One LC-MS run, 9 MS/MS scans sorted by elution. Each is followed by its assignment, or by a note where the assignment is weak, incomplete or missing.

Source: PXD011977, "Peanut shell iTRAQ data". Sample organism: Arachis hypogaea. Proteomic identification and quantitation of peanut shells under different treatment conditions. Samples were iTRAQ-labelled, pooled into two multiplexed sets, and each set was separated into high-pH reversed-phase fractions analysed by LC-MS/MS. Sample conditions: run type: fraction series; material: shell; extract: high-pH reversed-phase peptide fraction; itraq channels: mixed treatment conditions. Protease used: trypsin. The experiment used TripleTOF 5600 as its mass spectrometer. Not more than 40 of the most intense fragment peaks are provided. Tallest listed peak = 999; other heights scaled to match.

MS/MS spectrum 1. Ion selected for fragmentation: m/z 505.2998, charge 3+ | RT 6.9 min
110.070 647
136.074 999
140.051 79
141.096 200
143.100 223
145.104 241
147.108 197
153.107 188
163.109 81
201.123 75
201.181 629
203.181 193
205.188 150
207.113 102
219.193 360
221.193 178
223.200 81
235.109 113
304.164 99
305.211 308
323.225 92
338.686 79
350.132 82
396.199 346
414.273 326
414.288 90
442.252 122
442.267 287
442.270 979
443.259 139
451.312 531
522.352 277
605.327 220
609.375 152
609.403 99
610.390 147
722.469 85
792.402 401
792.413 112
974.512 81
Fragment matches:
ion	m/z
tag ion	305.211
y1	451.312
y2	522.352
y4	722.469
b5	792.402
b7-H2O	974.512
Peptide: [iTRAQ8plex]-TVN[Deamidated]GDLSAK[iTRAQ8plex] (45%)

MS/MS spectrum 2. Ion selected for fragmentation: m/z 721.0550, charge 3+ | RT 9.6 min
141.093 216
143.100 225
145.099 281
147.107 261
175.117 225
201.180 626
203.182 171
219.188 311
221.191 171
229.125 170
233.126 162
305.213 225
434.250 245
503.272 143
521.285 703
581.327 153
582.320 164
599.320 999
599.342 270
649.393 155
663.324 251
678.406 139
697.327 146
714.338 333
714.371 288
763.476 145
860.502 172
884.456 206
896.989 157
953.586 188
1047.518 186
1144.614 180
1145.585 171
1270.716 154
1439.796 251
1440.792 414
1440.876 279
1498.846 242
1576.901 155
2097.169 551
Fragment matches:
ion	m/z
y1	175.117
tag ion	305.213
b2-H2O	503.272
b2	521.285
y6	663.324
y9-CH4SO	884.456
b3	953.586
y10-CH4SO	1047.518
b6	1270.716
b8	1498.846
Peptide: [iTRAQ8plex]-TDK[iTRAQ8plex]PYGIN[Deamidated]GGM[Oxidation]NLR (50%)

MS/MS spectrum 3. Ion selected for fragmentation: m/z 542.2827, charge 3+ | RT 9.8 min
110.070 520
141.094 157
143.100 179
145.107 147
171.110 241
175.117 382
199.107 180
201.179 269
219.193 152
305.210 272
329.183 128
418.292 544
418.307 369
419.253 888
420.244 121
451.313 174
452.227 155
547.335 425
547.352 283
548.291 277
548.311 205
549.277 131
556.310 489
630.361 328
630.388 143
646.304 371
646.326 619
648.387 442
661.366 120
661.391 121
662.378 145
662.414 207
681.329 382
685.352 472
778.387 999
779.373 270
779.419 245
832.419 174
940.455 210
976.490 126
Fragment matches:
ion	m/z
y1	175.117
tag ion	305.210
b1	418.292
y3	452.227
b2	547.335
b3-H2O	630.388
b3	648.387
y5	681.329
y6	778.387
y8	976.490
Peptide: [iTRAQ8plex]-IETPTPTQYNR picked at isotope +1 (85%)
Calculated mass: 1622.8571 Da
Protein's organism: Arachis hypogaea

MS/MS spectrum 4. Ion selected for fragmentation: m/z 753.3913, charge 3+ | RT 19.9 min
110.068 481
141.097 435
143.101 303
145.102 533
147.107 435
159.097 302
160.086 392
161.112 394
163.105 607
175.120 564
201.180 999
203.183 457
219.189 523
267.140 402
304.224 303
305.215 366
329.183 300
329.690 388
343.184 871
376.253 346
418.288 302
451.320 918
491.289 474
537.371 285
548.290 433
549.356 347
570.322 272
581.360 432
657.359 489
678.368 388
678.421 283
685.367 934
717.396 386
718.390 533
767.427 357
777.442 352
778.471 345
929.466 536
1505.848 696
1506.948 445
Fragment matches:
ion	m/z
y1	175.120
tag ion	305.215
b4^2+	343.184
b1	376.253
b2	491.289
b3	548.290
b4	685.367
y6	717.396
y8	929.466
Peptide: [iTRAQ8plex]-AN[Deamidated]GHIFNVGNPN[Deamidated]NEVTVR (55%)

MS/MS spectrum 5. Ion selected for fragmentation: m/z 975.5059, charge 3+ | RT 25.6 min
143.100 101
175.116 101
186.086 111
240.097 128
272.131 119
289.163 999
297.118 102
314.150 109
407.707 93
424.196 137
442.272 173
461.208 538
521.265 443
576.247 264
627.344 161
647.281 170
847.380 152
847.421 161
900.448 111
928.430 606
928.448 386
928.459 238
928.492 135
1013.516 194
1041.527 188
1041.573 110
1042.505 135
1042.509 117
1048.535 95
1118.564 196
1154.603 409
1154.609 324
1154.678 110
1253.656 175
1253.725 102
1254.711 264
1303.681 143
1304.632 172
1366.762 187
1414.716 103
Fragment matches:
ion	m/z
y1	175.116
int(QG)	186.086
y2-NH3	272.131
y2	289.163
b5^2+	407.707
b1	442.272
y4	461.208
b7^2+	521.265
b9^2+	627.344
a6	900.448
b6	928.448
b7	1041.527
b8	1154.609
b9	1253.656
b10	1366.762
Peptide: [iTRAQ8plex]-HADADNILVIQQGQATVTVANGN[Deamidated]NR (85%)
Calculated mass: 2923.5055 Da

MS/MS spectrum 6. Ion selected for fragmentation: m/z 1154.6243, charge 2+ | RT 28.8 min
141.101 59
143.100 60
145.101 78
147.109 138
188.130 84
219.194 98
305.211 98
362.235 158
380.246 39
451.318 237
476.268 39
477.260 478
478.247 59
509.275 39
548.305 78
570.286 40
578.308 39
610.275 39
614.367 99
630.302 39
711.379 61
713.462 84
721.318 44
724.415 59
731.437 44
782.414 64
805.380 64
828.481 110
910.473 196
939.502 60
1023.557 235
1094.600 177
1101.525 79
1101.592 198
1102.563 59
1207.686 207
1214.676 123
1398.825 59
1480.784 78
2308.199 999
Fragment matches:
ion	m/z
b1	362.235
y1	451.318
b2	477.260
b3	548.305
b4	711.379
y3	713.462
b5	782.414
y4	828.481
b6	910.473
b7	1023.557
b8	1094.600
y7	1101.592
b9	1207.686
y8	1214.676
y10	1398.825
b12	1480.784
Peptide: [iTRAQ8plex]-GN[Deamidated]AYAQIAIGTDDVYK[iTRAQ8plex] (99%)
Calculated mass: 2307.2208 Da
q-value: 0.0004

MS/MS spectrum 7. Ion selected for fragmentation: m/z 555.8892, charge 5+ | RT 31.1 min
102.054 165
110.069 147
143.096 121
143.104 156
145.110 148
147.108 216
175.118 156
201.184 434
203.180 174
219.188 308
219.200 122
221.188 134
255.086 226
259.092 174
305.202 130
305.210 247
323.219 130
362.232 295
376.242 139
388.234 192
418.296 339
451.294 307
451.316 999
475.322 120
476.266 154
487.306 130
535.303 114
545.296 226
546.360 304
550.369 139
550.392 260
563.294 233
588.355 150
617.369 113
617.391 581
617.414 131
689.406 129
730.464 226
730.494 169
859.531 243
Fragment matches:
ion	m/z
y1	175.118
b1	362.232
y3	388.234
y4	487.306
b3-H2O	545.296
y5	588.355
y6	689.406
Peptide: [iTRAQ8plex]-GNSPVEGVVTLTQDDN[Deamidated]GPTTVNVR picked at isotope +1 (40%)

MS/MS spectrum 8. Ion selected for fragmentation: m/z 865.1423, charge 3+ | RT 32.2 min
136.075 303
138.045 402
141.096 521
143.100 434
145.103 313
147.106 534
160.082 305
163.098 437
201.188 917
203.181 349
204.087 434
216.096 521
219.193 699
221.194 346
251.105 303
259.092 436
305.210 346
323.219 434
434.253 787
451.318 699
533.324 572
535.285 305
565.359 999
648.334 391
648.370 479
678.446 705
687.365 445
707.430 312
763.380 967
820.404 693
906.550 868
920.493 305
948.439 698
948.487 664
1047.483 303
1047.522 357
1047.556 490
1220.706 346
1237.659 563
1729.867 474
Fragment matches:
ion	m/z
tag ion	305.210
b1	434.253
y1	451.318
b2	533.324
y2	565.359
y3	678.446
b4	763.380
b5	820.404
y5	906.550
b7	1047.522
y8	1220.706
Peptide: [iTRAQ8plex]-EVDN[Deamidated]GQVINVSQVDIINK[iTRAQ8plex] (98%)
Calculated mass: 2592.4220 Da
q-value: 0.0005
Protein's organism: Arachis hypogaea

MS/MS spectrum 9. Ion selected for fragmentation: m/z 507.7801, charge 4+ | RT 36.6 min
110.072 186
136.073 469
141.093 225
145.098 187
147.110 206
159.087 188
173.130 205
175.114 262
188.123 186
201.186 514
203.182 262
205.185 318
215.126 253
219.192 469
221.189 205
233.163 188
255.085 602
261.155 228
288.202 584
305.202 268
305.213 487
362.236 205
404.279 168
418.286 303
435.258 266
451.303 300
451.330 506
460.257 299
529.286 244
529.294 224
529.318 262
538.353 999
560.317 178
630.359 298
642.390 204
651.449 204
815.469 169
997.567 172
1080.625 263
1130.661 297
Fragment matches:
ion	m/z
imm(H)	110.072
y2	288.202
tag ion	305.213
b5^2+	435.258
y4	460.257
b2	529.294
y6	630.359
b3	642.390
b6	997.567
b7-H2O	1080.625
Peptide: [iTRAQ8plex]-SHIVQQTIGQ[Deamidated]AVGDLR picked at isotope +1 (25%); else [iTRAQ8plex]-SHIVQQ[Deamidated]TIGQAVGDLR picked at isotope +1 (10%); else [iTRAQ8plex]-SHIVQQ[Deamidated]TIGQ[Deamidated]AVGDLR (10%)
Deamidation and a 13C precursor both add about 1 Da.